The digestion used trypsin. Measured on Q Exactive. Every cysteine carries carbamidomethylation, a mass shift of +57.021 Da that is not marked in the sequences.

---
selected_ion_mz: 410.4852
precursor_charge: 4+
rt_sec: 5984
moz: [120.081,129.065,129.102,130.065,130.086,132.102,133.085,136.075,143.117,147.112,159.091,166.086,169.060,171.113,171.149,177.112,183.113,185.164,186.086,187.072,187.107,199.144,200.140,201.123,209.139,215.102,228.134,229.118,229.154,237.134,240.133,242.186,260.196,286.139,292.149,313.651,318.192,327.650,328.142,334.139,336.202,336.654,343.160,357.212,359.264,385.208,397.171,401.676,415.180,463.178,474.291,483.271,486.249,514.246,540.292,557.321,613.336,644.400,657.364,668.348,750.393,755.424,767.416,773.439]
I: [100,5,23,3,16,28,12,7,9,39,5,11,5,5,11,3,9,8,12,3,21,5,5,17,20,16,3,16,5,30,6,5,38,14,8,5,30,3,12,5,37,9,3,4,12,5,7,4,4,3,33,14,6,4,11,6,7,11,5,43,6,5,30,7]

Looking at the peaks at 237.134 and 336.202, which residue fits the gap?
That is a gap of 99.068, so it matches valine (V) (residue mass 99.068).

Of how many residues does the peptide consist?
A total of 15 residues.

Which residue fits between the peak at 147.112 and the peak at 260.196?
The interval measures 113.084 and matches leucine or isoleucine (L/I), residue mass 113.084.

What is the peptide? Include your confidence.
{"HVVFGQVVEGLDVIK": "almost certain"}

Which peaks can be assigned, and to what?
* 120.081 = F immonium
* 668.348 = b(6)
* 147.112 = y(1)
* 260.196 = y(2)
* 336.202 = b(3)
* 474.291 = y(4)
* 767.416 = b(7)
* 318.192 = b(3)-18
* 237.134 = b(2)
* 129.102 = y(1)-18
* 187.107 = internal DV-28
* 209.139 = a(2)
* 201.123 = internal VE-28
* 130.086 = y(1)-17
* 215.102 = internal DV
* 229.118 = internal VE
* 483.271 = b(4)
* 286.139 = internal VEG
* 359.264 = y(3)
* 186.086 = internal GQ
* 644.400 = y(6)
* 171.149 = internal VV-28
* 540.292 = b(5)
* 143.117 = internal GL-28
* 773.439 = y(7)
* 750.393 = b(7)-17
* 755.424 = y(7)-18
* 200.140 = internal QV-28
* 385.208 = internal VVEG
* 171.113 = internal GL
* 242.186 = y(2)-18
* 169.060 = internal EG-18
* 199.144 = internal VV
* 415.180 = internal EGLD
* 187.072 = internal EG
* 228.134 = internal QV

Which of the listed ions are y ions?
y1, y2, y3, y4, y6 and y7.

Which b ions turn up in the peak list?
b2, b3, b4, b5, b6 and b7.

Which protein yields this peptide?
Peptidyl-prolyl cis-trans isomerase (ppiaa, A0A8M1PHT1), residues 126 to 140.